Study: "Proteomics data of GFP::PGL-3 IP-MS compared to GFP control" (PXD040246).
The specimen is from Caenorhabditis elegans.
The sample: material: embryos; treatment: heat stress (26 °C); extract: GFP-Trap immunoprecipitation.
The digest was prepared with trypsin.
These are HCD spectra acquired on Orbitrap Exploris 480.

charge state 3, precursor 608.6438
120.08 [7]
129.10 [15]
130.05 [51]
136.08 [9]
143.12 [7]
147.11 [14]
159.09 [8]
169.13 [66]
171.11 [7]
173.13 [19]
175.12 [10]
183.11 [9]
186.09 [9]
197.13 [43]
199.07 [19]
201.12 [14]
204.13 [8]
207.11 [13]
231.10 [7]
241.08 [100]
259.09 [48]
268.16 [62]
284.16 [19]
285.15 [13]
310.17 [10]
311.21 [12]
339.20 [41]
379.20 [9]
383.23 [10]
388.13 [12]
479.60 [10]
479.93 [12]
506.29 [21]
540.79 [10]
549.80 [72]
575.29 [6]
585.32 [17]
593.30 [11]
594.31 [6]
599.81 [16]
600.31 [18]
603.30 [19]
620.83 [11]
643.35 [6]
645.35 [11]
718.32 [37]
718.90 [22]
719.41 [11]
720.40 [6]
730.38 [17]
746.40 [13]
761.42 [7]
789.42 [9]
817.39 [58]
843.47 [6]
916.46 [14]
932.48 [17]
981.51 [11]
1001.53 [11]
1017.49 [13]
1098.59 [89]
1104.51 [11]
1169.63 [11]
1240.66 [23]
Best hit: [Acetyl]-SEEPVAAPGTISHPVYK (prob. 99%)
Modifications: acetylation on the N-terminus
Molecular formula: C82H126N20O27
Theoretical neutral mass: 1822.9101 Da
Matched intensity: 68%
Bonds covered: 13 of 16
Protein match: Eukaryotic translation initiation factor 4E-2 (ife-2, Q21693)
Taxon: Caenorhabditis elegans
Observed mass: 1822.910 Da
Order not shown by the fragments: P4-V5, G9-T10, P14-V15
Ion assignments: 241.08 (b2-H2O) | 1098.59 (y10) | 549.80 (y10++) | 169.13 (internal-PV-CO) | 268.16 (internal-PVA) | 130.05 (b1) | 259.09 (b2) | 197.13 (internal-PV) | 339.20 (internal-PVAA) | 1240.66 (y12) | 718.90 (y14++) | 506.29 (y4) | 173.13 (internal-IS-CO) | 585.32 (y11++) | 730.38 (y6) | 129.10 (y1-H2O) | 201.12 (internal-IS) | 147.11 (y1) | 479.93 (y14+++ isotope) | 388.13 (b3) | 620.83 (y12++) | 1001.53 (y9) | 593.30 (internal-PGTISH) | 1169.63 (y11) | 540.79 (y10-H2O++) | 479.60 (y14+++) | 310.17 (y2) | 136.08 (imm Y) | 183.11 (internal-IS-H2O) | 171.11 (internal-VA) | 143.12 (internal-VA-CO) | 231.10 (a2) | 643.35 (y5) | 843.47 (y7)